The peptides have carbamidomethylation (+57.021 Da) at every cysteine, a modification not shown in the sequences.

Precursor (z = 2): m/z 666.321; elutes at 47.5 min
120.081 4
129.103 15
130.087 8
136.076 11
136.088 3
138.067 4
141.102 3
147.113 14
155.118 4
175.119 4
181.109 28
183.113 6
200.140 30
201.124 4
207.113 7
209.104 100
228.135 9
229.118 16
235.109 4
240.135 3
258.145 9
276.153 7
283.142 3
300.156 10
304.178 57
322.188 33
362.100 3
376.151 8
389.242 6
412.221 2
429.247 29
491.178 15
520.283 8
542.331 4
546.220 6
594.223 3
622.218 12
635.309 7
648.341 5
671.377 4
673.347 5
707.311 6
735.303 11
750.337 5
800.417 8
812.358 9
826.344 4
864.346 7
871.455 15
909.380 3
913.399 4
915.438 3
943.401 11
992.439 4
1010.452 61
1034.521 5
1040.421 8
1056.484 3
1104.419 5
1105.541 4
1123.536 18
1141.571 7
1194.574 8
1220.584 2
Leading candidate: HAIPYDDMLEK (99%)
PTMs: none
Formula: C59H90N14O19S
Explained intensity: 66%
Species: Fervidobacterium pennivorans
Ions assigned:
120.081 4 [?]
129.103 15 [y1-H2O]
130.087 8 [y1-NH3]
136.076 11 [imm. Y]
136.088 3 [?]
138.067 4 [?]
141.102 3 [?]
147.113 14 [y1]
155.118 4 [?]
175.119 4 [?]
181.109 28 [a2]
183.113 6 [?]
200.140 30 [?]
201.124 4 [?]
207.113 7 [?]
209.104 100 [b2]
228.135 9 [?]
229.118 16 [?]
235.109 4 [?]
240.135 3 [?]
258.145 9 [y2-H2O]
276.153 7 [y2]
283.142 3 [?]
300.156 10 [?]
304.178 57 [b3-H2O]
322.188 33 [b3]
362.100 3 [int DDM]
376.151 8 [int PYD]
389.242 6 [y3]
412.221 2 [?]
429.247 29 [?]
491.178 15 [int PYDD]
520.283 8 [y4]
542.331 4 [?]
546.220 6 [?]
594.223 3 [?]
622.218 12 [int PYDDM]
635.309 7 [y5]
648.341 5 [?]
671.377 4 [?]
673.347 5 [?]
707.311 6 [?]
735.303 11 [int PYDDML]
750.337 5 [y6]
800.417 8 [?]
812.358 9 [b7]
826.344 4 [?]
864.346 7 [?]
871.455 15 [?]
909.380 3 [?]
913.399 4 [y7]
915.438 3 [?]
943.401 11 [b8]
992.439 4 [y8-H2O]
1010.452 61 [y8]
1034.521 5 [?]
1040.421 8 [?]
1056.484 3 [b9]
1104.419 5 [?]
1105.541 4 [?]
1123.536 18 [y9]
1141.571 7 [?]
1194.574 8 [y10]
1220.584 2 [?]

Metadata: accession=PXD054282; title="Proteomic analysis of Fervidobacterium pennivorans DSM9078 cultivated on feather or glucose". The specimen is from Fervidobacterium pennivorans DSM 9078. Experimental condition: strain: DSM 9078; genome: CP003260. The digesting enzyme was trypsin. Spectra from Orbitrap Exploris 480.